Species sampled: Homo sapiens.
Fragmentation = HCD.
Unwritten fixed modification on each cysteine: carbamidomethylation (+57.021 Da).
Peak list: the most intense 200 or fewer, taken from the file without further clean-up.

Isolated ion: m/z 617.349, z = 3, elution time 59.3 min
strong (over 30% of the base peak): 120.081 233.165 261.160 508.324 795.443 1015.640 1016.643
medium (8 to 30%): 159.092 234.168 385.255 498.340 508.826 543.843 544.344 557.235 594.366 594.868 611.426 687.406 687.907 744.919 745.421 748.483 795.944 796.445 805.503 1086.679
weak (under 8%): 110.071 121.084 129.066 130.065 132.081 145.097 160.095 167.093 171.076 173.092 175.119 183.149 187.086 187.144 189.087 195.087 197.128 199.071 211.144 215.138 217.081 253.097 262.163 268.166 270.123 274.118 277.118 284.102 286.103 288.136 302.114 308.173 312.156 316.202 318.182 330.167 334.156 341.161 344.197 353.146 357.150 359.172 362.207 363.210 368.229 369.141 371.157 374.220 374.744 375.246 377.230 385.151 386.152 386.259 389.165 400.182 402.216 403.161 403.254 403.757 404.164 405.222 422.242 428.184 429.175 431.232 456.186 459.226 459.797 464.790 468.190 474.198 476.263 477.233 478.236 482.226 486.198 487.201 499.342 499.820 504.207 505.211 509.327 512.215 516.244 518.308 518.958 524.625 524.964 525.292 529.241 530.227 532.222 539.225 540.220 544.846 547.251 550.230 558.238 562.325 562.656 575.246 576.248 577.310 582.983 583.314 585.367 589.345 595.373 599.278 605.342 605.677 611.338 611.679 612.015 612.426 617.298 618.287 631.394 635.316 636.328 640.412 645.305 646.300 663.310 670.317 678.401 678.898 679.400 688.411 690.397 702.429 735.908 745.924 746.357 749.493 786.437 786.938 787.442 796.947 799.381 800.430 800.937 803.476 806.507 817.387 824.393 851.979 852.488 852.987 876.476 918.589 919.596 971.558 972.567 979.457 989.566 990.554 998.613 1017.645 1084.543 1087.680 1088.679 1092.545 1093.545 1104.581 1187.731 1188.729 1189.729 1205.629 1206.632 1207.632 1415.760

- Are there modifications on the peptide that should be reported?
  The answer is no.

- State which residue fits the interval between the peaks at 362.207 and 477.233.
  The step is 115.026; aspartate (D) has residue mass 115.027 and matches it.

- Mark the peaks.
  y1 +R 175.119; y3 +PL 385.255; y4 +L 498.340; y5 +I 611.426; y6 +H 748.483; y6++ 374.744; y7 +G 805.503; y7++ 403.254; y8 +I 918.589; y8++ 459.797; y9 +P 1015.640; y9++ 508.324; y10 +A 1086.679; y10++ 543.843; y11 +T 1187.731; y11++ 594.366; y12++ +W 687.406; y13++ +D 744.919; y14++ +T 795.443; y15++ +L 851.979; b2 +FL 261.160; b3 +T 362.207; b4 +D 477.233; b5 +W 663.310; y3-NH3 368.229; y9-NH3 998.613; y12-H2O++ 678.401; y12-NH3++ 678.898; y13-H2O++ 735.908; y14-H2O++ 786.437; b3-H2O 344.197; b4-H2O 459.226; b5-H2O 645.305; b6-H2O 746.357; b7-H2O 817.387; b10-H2O 1084.543; a2 233.165; a5 635.316; p-NH3+++ 611.679; int. TA-CO 145.097; int. GH-CO 167.093; int. TA 173.092; int. PI-CO 183.149; int. LT-CO 187.144; int. TD-CO 189.087; int. GH 195.087; int. LT-H2O 197.128; int. TD-H2O 199.071; int. PI 211.144; int. LT 215.138; int. TD 217.081; int. PIG 268.166; int. WT-H2O 270.123; int. DW-CO 274.118; int. WT 288.136; int. DW 302.114; int. IGH 308.173; int. LTD-H2O 312.156; int. LTD 330.167; int. WTA-H2O 341.161; int. WTA 359.172; int. TDW-H2O 385.151; int. TDW 403.161; int. PIGH 405.222; int. DWTA 474.198; int. TDWT 504.207; int. LTDW 516.244; int. PIGHI 518.308; int. PIGHIL 631.394; imm(H) 110.071; imm(F) 120.081; imm(W) 159.092; imm(F) 13C 121.084; imm(W) 13C 160.095; a2 13C 234.168; b2 13C 262.163; b3 13C 363.210; y6++ 13C 375.246; int. TDW-H2O 13C 386.152; y3 13C 386.259; y7++ 13C 403.757; int. TDW 13C 404.164; b4 13C 478.236; y4 13C 499.342; int. TDWT 13C 505.211; y9++ 13C 508.826; y9++ 13C2 509.327; y10++ 13C 544.344; y10++ 13C2 544.846; y11++ 13C 594.868; y11++ 13C2 595.373; p-NH3+++ 13C 612.015; y5 13C 612.426; y12-NH3++ 13C 679.400; y12++ 13C 687.907; y12++ 13C2 688.411; y13++ 13C 745.421; y13++ 13C2 745.924; y6 13C 749.493; y14-H2O++ 13C 786.938; y14-H2O++ 13C2 787.442; y14++ 13C 795.944; y14++ 13C2 796.445; y14++ 13C3 796.947; y7 13C 806.507; y8 13C 919.596; y9 13C 1016.643; y9 13C2 1017.645; y10 13C 1087.680; y10 13C2 1088.679; y11 13C 1188.729; y11 13C2 1189.729

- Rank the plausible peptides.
  1. FLTDWTAPIGHILPLR: 0.99

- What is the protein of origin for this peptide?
  FAD-dependent oxidoreductase domain-containing protein 2 (FOXRED2, Q8IWF2), residues 567 to 582.

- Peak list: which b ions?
  b2, b3, b4 and b5.

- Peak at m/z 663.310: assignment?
  Ion: b5. m/z: 663.310. Corresponds to the first 5 residues (FLTDW), charge 1+.

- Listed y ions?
  y1, y3, y4, y5, y6, y7, y8, y9, y10, y11, y12, y13, y14 and y15.